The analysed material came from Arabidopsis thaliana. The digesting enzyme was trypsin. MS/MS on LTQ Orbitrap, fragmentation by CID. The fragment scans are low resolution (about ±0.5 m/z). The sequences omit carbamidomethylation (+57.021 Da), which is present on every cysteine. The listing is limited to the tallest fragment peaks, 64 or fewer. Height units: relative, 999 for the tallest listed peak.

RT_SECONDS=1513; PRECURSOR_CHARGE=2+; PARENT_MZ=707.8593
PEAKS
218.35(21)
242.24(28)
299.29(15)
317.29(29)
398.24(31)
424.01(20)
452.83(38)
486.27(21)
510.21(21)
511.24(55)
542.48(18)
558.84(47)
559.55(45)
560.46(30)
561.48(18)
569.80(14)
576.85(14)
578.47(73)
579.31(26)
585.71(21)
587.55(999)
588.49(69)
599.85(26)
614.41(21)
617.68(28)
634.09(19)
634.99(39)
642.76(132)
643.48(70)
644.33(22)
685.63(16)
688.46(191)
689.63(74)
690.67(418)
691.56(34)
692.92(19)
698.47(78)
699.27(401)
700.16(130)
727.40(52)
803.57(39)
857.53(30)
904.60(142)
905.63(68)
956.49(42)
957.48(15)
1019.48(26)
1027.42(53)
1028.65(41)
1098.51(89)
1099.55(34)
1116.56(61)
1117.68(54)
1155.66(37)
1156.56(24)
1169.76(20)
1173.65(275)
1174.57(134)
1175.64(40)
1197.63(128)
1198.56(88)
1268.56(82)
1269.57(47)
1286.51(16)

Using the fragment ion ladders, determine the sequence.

The precursor appears at m/z 707.8593 with charge 2+; its neutral mass is 1413.704 Da.

y ladder (C-terminus first), start = water + proton (19.018):
y ion 317.29: +298.27 = residues left unassigned
y ion 688.46: +371.17 = residues left unassigned
y ion 803.57: +115.11 = D
y ion 904.60: +101.03 = T
y ion 1019.48: +114.88 = D
y ion 1116.56: +97.08 = P
y ion 1173.65: +57.09 = G
Step from the final y ion to the whole peptide (MH+): 241.06 = a gap that fits K/Q + L/I (order open)

The b series goes from the N-terminus, and its starting value is a proton (1.007):
b2 242.24: +241.23 = a gap that fits K/Q + L/I (order open)
b ion 511.24: +269.00 = a gap that fits L/I + R (order open)
b ion 727.40: +216.16 = a gap that fits D + T, or E + S (order open)
b ion 1098.51: +371.11 = residues left unassigned
b ion 1197.63: +99.12 = V
b ion 1268.56: +70.93 = A
Taking water and the last b ion from MH+ leaves 128.14 = K/Q

The steps fix (241.23 Da)GPDTD(371.11 Da)VA(K/Q), where a mass stands for residues that they leave open.

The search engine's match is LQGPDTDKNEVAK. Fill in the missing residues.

241.23 Da is LQ, whose residues add up to 241.143.
371.11 Da is KNE, whose residues add up to 371.180.
Its calculated mass is 1413.710 Da, and the precursor gives 1413.704.

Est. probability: 99%
Marked peaks:
587.55 → y11++
699.27 → p-H2O++
1173.65 → y11
688.46 → y6
904.60 → y8
1174.57 → y11 isotope
1197.63 → b11
1098.51 → b10
1198.56 → b11 isotope
1268.56 → b12
689.63 → y6 isotope
905.63 → y8 isotope
1116.56 → y10
511.24 → b5
1117.68 → y10 isotope
727.40 → b7
1269.57 → b12 isotope
558.84 → y10++
803.57 → y7
452.83 → y8++
1155.66 → y11-H2O
317.29 → y3
242.24 → b2
1019.48 → y9